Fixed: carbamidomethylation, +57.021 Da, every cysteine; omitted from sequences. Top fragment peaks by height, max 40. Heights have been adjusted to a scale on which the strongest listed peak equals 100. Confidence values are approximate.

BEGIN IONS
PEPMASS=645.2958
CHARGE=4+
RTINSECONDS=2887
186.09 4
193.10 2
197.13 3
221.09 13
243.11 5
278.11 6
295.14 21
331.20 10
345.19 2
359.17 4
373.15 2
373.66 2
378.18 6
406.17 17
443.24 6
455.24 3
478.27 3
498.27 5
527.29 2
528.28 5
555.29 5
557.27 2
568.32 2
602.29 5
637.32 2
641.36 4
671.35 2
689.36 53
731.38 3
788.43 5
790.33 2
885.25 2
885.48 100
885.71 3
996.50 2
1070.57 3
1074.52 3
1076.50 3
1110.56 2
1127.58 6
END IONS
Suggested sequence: KNGINLSGNTEENMNCAYLHNGK
ID confidence: 0.90
Runners-up: n/a
Mods: only the fixed ones
Calculated monoisotopic mass: 2577.1700 Da
Mass error: -6.2 ppm
Intensity explained: 5%
Backbone bonds with an ion: 6 of 22
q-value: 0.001
Precursor neutral mass: 2577.154 Da
Peak assignments: 731.38: y6, 455.24: y4, 1076.50: y9, 568.32: y5, 1110.56: b11-H2O, 527.29: b5, 790.33: y13++
Probable co-eluting peptide: YGGQPVPNFPSK [z=2] - 221.09: b2, 278.11: b3, 331.20: y3, 406.17: b4, 478.27: y4, 602.29: b6, 689.36: y6, 788.43: y7, 885.48: y8, 1070.57: y10

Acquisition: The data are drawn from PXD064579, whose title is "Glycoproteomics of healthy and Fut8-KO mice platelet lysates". Sample organism: Mus musculus. Sample conditions: material: platelet lysate; extract: HILIC glycopeptide enrichment of tryptic peptides. Proteins were cut into peptides with trypsin. Instrument = Orbitrap Exploris 480; fragmentation = HCD.